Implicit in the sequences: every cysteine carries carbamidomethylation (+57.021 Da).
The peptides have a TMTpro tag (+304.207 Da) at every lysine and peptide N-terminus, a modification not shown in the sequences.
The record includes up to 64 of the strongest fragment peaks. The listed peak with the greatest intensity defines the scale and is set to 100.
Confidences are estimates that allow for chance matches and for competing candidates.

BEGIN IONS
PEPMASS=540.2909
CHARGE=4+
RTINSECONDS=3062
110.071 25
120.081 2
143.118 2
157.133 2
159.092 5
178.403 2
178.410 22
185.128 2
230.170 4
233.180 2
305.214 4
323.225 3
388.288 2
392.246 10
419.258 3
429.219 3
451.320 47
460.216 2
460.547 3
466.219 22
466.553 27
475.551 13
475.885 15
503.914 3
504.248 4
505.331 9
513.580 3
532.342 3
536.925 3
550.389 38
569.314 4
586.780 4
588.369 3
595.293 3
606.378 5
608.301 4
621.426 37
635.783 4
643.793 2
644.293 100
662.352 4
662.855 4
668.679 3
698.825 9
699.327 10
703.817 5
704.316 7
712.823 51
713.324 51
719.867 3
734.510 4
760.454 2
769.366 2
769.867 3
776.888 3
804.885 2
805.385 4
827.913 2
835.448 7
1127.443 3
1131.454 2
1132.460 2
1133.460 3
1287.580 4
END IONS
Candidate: SLTNDWEDHLAVK with a sodium ion in place of a proton (+21.982 Da) (unlocalised) - strong, 90%
Measured neutral mass: 2157.134 Da
Fragment ions:
- 110.071: imm(H)
- 157.133: LA-28 internal
- 159.092: imm(W)
- 185.128: LA internal
- 305.214: tag ion
- 392.246: b1
- 451.320: y1
- 505.331: b2
- 550.389: y2
- 569.314: y7^2
- 588.369: b3-18
- 606.378: b3
- 621.426: y3
- 662.352: y8^2
- 662.855: y8^2 isotope
- 703.817: b9-18^2
- 704.316: b9-17^2
- 712.823: b9^2
- 713.324: b9^2 isotope
- 719.867: y9^2
- 734.510: y4
- 769.366: b10^2
- 769.867: b10^2 isotope
- 776.888: y10^2
- 804.885: b11^2
- 835.448: b5
- 1287.580: b8

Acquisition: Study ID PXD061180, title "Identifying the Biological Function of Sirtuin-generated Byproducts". The biological source of the sample is Homo sapiens. Conditions of this sample: strain: HCT116; material: cell lysate; extract: soluble fraction after 48-58 °C heat gradient; multiplexed treatments: water control, O-acetyl-ADP-ribose, ADP-ribose, nicotinamide, NAD, AMP (1 mM each). Digest: trypsin. Acquisition details: instrument Orbitrap Fusion Lumos, fragmentation HCD.